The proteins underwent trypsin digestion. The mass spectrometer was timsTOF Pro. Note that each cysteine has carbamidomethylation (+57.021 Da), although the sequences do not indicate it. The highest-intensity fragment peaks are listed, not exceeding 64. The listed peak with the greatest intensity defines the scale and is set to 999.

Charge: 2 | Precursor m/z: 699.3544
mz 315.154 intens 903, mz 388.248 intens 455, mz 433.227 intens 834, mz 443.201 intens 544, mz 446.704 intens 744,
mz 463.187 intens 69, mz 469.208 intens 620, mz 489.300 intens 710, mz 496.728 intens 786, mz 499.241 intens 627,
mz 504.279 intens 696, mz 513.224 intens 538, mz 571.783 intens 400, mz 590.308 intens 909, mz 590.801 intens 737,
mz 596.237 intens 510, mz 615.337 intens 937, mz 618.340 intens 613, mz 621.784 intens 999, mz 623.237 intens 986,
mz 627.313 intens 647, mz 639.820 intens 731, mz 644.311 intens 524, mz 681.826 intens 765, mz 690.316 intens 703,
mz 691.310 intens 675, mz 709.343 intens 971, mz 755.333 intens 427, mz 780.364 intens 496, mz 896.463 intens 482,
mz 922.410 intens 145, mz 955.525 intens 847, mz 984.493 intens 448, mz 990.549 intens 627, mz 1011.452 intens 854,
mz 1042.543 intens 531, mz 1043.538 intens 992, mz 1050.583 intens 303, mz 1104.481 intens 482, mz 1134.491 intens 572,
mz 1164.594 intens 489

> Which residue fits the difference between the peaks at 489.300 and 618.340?
A residue mass of 129.043, that of glutamate (E), matches the observed gap of 129.040.

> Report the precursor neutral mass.
Neutral mass: 1396.694 Da; formula: (m/z − 1.00728) × 2.

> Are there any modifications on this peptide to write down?
No modification to report.

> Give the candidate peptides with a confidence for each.
AFHSSLHETIQK, probability 99%

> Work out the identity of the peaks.
mz,ion
590.308,y10++
955.525,y8
496.728,b9-H2O++
489.300,y4
618.340,y5
443.201,b4
1042.543,y9
780.364,b7
388.248,y3

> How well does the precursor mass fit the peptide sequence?
theoretical_mz=699.3622; error=-11.2 ppm.